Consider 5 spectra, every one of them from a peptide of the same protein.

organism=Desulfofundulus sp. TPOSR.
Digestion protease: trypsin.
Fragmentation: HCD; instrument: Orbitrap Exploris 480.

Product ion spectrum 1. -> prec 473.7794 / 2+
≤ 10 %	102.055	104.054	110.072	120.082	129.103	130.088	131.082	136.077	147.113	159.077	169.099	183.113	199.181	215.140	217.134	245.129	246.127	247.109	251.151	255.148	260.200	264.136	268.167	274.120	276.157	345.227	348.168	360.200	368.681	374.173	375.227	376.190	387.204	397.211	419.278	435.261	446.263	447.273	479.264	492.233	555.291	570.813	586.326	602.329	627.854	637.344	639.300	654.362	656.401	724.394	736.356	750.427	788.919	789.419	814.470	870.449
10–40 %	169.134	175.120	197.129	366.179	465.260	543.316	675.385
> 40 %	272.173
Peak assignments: 175.120 -> y_1; 272.173 -> y_2; 387.204 -> y_3; 637.344 -> y_5; 750.427 -> y_6; 197.129 -> b_2; 447.273 -> b_4; 675.385 -> b_6; 255.148 -> y_2-17; 169.134 -> a_2; 419.278 -> a_4; 251.151 -> int IH; 366.179 -> int HLD; 479.264 -> int IHLD; 110.072 -> imm(H)
Likeliest peptide: PVIHLDPR
Estimated confidence: firm

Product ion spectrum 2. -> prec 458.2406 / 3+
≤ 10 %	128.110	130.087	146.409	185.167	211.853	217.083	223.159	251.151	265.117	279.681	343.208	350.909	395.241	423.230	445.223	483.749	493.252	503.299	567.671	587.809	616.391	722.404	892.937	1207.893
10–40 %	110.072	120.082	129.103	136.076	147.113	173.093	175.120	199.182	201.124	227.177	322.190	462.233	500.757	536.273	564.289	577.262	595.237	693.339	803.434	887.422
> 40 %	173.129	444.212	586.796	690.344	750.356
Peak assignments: 175.120 -> y_1; 322.190 -> y_2; 493.252 -> y_4; 564.289 -> y_5; 693.339 -> y_6; 750.356 -> y_7; 887.422 -> y_8; 444.212 -> y_8^2+; 500.757 -> y_9^2+; 536.273 -> y_10^2+; 586.796 -> y_11^2+; 201.124 -> b_2; 173.129 -> a_2; 173.093 -> int TA; 223.159 -> int LH-28; 251.151 -> int LH; 110.072 -> imm(H); 120.082 -> imm(F)
Likeliest peptide: SLTALHGEAGNFR
Estimated confidence: firm

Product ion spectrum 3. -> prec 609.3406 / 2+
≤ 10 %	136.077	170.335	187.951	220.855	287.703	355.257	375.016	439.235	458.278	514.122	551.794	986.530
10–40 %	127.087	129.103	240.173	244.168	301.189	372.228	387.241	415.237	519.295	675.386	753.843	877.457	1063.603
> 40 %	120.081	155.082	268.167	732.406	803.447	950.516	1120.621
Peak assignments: 244.168 -> y_2; 301.189 -> y_3; 372.228 -> y_4; 519.295 -> y_5; 675.386 -> y_7; 732.406 -> y_8; 803.447 -> y_9; 950.516 -> y_10; 1063.603 -> y_11; 1120.621 -> y_12; 155.082 -> b_2; 268.167 -> b_3; 415.237 -> b_4; 129.103 -> y_1-18; 127.087 -> a_2; 240.173 -> a_3; 387.241 -> a_4; 120.081 -> imm(F)
Likeliest peptide: PGIFAGGVFAGPK
Estimated confidence: firm

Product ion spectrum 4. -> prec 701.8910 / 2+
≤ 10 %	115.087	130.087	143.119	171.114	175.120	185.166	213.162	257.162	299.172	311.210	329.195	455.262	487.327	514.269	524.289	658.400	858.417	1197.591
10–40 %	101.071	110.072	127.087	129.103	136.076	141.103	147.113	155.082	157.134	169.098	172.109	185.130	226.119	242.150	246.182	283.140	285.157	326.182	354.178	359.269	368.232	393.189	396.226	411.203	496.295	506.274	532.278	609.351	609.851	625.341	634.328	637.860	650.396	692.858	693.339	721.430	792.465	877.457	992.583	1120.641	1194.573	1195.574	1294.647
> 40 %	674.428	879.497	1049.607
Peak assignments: 147.113 -> y_1; 246.182 -> y_2; 359.269 -> y_3; 487.327 -> y_4; 650.396 -> y_5; 721.430 -> y_6; 792.465 -> y_7; 879.497 -> y_8; 992.583 -> y_9; 1049.607 -> y_10; 1120.641 -> y_11; 609.351 -> y_12^2+; 637.860 -> y_13^2+; 283.140 -> b_4; 354.178 -> b_5; 411.203 -> b_6; 524.289 -> b_7; 129.103 -> y_1-18; 130.087 -> y_1-17; 393.189 -> b_6-18; 506.274 -> b_7-18; 101.071 -> a_2; 326.182 -> a_5; 127.087 -> int GP-28; 141.103 -> int PA-28; 143.119 -> int GL-28; 155.082 -> int GP; 169.098 -> int PA; 171.114 -> int GL; 185.166 -> int LV-28; 213.162 -> int LV; 226.119 -> int AGP; 242.150 -> int QL; 136.076 -> imm(Y); 609.851 -> y_12^2+ M+1
Likeliest peptide: GAGPAGLSAAYQLVK
Estimated confidence: firm

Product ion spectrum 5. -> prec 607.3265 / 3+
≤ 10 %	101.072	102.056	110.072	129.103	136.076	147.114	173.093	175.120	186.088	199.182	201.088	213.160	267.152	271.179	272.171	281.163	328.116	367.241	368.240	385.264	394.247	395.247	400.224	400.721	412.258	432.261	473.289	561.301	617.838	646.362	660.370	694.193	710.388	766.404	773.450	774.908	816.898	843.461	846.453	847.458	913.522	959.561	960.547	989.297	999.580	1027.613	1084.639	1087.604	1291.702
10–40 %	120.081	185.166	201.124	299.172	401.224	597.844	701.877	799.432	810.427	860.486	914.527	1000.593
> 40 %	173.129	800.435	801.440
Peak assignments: 175.120 -> y_1; 432.261 -> y_3; 561.301 -> y_4; 660.370 -> y_5; 773.450 -> y_6; 860.486 -> y_7; 959.561 -> y_8; 1087.604 -> y_9; 617.838 -> y_10^2+; 1291.702 -> y_11; 646.362 -> y_11^2+; 710.388 -> y_12^2+; 774.908 -> y_13^2+; 810.427 -> y_14^2+; 201.124 -> b_2; 843.461 -> y_7-17; 701.877 -> y_12-17^2+; 766.404 -> y_13-17^2+; 173.129 -> a_2; 101.072 -> imm(Q); 102.056 -> imm(E); 120.081 -> imm(F)
Likeliest peptide: SLAEQGFQVSLVEKER
Estimated confidence: firm

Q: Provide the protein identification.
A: NADPH-dependent glutamate synthase beta chain (SAMN02745219_00786, A0A1M6CWT1, Desulfofundulus thermosubterraneus).

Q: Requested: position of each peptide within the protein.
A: SLTALHGEAGNFR (84-96), GAGPAGLSAAYQLVK (258-272), PVIHLDPR (591-598), PGIFAGGVFAGPK (866-878), SLAEQGFQVSLVEKER (1079-1094).

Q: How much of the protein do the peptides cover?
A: 65 out of 1176 residues (6%).